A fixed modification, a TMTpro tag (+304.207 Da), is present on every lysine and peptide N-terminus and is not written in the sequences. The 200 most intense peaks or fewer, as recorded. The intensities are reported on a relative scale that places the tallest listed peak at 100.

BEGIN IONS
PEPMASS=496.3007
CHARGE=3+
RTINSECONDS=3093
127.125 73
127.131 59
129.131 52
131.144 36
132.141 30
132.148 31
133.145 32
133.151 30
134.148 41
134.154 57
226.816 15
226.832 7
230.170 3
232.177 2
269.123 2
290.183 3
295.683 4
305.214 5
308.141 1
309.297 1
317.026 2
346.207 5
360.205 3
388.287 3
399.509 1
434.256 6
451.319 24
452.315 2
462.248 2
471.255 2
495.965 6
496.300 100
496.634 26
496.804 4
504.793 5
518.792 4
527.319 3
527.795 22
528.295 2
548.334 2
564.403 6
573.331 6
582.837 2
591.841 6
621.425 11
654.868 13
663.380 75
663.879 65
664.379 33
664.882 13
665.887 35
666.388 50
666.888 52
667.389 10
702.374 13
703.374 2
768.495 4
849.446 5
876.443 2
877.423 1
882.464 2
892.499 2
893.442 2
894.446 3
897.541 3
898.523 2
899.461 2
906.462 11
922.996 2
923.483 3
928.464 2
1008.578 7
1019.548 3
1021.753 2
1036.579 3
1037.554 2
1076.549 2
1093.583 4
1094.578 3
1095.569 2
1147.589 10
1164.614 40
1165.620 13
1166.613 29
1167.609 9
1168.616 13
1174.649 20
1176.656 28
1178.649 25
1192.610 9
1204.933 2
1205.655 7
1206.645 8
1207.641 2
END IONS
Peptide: EREFGIK
Conf.: near certain
Could also be: nothing close
Modifications: only the fixed ones
Monoisotopic mass: 1485.8801 Da
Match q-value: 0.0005
Source protein: Lon protease (lon, Q6MH16)
Position in protein: 814-820
Order not shown by the fragments: none
Marked peaks: 451.319 = y1 +K; 564.403 = y2 +I; 621.425 = y3 +G; 768.495 = y4 +F; 897.541 = y5 +E; 527.319 = y6++ +R; 434.256 = b1 +E; 295.683 = b2++ +R; 360.205 = b3++ +E; 923.483 = b5 +FG; 462.248 = b5++; 1036.579 = b6 +I; 518.792 = b6++; 573.331 = b2-NH3; 702.374 = b3-NH3; 849.446 = b4-NH3; 906.462 = b5-NH3; 1019.548 = b6-NH3; 1008.578 = a6; 496.300 = parent+++; 305.214 = cleaved tag; 127.125 = reporter ion; 127.131 = reporter ion; 129.131 = reporter ion; 131.144 = reporter ion; 132.141 = reporter ion; 132.148 = reporter ion; 133.145 = reporter ion; 133.151 = reporter ion; 134.148 = reporter ion; 134.154 = reporter ion; 496.634 = parent+++ isotope; 703.374 = b3-NH3 isotope

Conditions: In terms of species, the sample is from Bdellovibrio bacteriovorus HD100. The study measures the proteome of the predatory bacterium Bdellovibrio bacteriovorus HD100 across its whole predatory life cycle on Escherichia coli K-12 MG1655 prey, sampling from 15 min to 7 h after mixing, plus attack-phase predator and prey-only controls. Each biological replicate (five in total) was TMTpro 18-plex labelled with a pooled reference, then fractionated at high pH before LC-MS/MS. Recorded for this sample: strain: HD100 and K-12 MG1655; material: cell pellet; genotype: wild type; medium: Ca/HEPES buffer. Digest: trypsin. Mass spectrometer used: Orbitrap Fusion Lumos.